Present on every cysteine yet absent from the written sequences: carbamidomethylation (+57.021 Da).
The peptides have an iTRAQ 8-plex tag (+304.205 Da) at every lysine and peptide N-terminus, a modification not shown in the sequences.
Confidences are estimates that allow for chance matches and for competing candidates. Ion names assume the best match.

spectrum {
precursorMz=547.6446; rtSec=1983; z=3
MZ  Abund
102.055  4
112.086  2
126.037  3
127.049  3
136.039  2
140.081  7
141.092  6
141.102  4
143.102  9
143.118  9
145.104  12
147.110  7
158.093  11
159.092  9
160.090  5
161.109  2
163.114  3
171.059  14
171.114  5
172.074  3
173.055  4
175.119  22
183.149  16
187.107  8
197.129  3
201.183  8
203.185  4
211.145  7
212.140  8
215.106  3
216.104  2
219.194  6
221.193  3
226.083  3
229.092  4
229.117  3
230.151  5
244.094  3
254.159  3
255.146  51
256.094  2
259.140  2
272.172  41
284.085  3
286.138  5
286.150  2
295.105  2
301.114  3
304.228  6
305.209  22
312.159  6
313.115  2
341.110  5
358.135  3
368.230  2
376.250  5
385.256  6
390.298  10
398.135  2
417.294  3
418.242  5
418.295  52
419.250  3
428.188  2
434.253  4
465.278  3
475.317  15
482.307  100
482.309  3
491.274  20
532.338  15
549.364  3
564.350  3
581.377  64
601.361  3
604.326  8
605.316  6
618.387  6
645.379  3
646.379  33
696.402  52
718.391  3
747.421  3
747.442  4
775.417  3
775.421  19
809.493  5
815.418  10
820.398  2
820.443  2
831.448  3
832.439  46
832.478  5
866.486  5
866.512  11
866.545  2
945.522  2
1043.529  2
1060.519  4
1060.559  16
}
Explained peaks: 175.12: y1; 272.17: y2; 385.26: y3; 482.31: y4; 581.38: y5; 696.40: y6; 809.49: y7; 866.51: y8; 418.30: b1; 475.32: b2; 532.34: b3; 646.38: b4; 775.42: b5; 832.44: b6; 945.52: b7; 1060.56: b8; 158.09: y1-NH3; 254.16: y2-H2O; 255.15: y2-NH3; 368.23: y3-NH3; 465.28: y4-NH3; 564.35: y5-NH3; 815.42: b6-NH3; 1043.53: b8-NH3; 390.30: a1; 618.39: a4; 143.12: internal GI-CO; 171.11: internal GI; 183.15: internal PI-CO; 197.13: internal VP; 211.15: internal PI; 226.08: internal NE-H2O; 229.09: internal GGN; 229.12: internal ID; 244.09: internal NE; 286.14: internal GID; 301.11: internal GNE; 358.14: internal GGNE; 102.06: imm(E); 112.09: imm(R-NH3)
Sequences that fit:
- IGGNEGIDVPIPR	0.99
Mass error: -4.9 ppm
Bond coverage: 12 of 12
Source protein: Far upstream element-binding protein 1 (Fubp1, Q91WJ8)
Position in protein: 268-280
Neutral mass: 1639.912 Da

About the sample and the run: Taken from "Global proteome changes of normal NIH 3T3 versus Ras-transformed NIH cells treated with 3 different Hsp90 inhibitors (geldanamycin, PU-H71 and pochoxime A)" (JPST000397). Species: Mus musculus. The sample: material: cultured fibroblast cells; time: 24 h treatment; medium: DMEM with 10% fetal bovine serum; mixed in run: normal NIH-3T3 and Ras-transformed NIH-3T3 cells treated with vehicle (DMSO), geldanamycin, PU-H71 or pochoxime A. Peptides were generated by digestion with trypsin. Instrument | TripleTOF 5600.